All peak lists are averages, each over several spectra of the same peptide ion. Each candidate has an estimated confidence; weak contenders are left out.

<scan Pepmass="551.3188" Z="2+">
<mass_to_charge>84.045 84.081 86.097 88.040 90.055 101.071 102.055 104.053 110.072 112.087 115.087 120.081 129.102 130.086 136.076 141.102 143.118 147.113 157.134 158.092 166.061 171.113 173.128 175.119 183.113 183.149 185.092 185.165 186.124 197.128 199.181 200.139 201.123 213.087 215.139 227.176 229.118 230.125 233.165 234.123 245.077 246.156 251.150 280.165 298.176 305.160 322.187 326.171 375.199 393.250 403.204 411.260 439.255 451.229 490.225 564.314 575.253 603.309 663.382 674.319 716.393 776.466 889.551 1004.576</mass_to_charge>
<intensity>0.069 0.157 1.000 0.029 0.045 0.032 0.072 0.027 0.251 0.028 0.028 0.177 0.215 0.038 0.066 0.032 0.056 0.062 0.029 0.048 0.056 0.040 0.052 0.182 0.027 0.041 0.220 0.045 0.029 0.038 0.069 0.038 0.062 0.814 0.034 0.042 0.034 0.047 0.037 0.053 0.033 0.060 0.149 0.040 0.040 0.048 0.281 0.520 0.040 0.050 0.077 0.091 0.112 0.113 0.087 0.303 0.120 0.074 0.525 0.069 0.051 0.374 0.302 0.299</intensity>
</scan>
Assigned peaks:
* 175.119 = y1 +R
* 322.187 = y2 +F
* 451.229 = y3 +E
* 564.314 = y4 +L
* 663.382 = y5 +V
* 776.466 = y6 +L
* 889.551 = y7 +L
* 1004.576 = y8 +D
* 213.087 = b2 +PD
* 326.171 = b3 +L
* 439.255 = b4 +L
* 158.092 = y1-NH3
* 305.160 = y2-NH3
* 185.092 = a2
* 298.176 = a3
* 411.260 = a4
* 199.181 = internal-LL-CO
* 201.123 = internal-DL-CO
* 227.176 = internal-LL
* 229.118 = internal-DL
* 84.045 = immonium E-H2O
* 86.097 = immonium L/I
* 88.040 = immonium D
* 102.055 = immonium E
* 112.087 = immonium R-NH3
* 120.081 = immonium F
Potential peptides:
- PDLLVLEFR - confident, 99%
PTMs: none
Monoisotopic mass: 1100.6230 Da
Share of listed intensity explained: 71%

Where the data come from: Derived from Escherichia coli. How were the ions fragmented? By HCD.